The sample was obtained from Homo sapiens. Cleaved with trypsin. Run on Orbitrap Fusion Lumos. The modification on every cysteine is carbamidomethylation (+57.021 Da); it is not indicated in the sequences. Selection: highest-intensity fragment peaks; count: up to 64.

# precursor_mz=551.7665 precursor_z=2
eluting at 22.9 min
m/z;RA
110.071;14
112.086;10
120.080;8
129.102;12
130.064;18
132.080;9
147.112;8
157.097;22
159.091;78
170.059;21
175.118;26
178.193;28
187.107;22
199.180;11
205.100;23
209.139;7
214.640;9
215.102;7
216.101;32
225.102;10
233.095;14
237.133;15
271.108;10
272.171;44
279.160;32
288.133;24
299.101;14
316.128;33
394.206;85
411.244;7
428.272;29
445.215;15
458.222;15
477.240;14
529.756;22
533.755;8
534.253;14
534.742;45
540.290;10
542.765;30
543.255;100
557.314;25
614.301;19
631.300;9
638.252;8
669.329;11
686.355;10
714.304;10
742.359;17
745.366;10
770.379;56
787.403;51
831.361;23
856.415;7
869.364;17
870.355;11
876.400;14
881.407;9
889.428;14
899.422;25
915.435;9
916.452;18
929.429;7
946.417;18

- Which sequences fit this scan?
  WETEERPR
How sure: 0.99

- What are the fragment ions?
  immonium R-NH3	112.086
immonium W	159.091
y1	175.118
y2	272.171
y4 2+	279.160
a2	288.133
b2	316.128
y6 2+	394.206
y3-NH3	411.244
y3	428.272
y4-NH3	540.290
parent-H2O 2+	542.765
parent-NH3 2+	543.255
y4	557.314
y5-NH3	669.329
y5	686.355
y6-NH3	770.379
y6	787.403
b6	831.361
y7-NH3	899.422
y7	916.452

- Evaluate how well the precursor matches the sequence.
  Error -1.7 ppm vs. calculated m/z 551.7674.

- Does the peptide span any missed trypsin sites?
  None were missed.

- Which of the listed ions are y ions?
  y1, y2, y3, y4, y5, y6 and y7.

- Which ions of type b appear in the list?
  b2 and b6.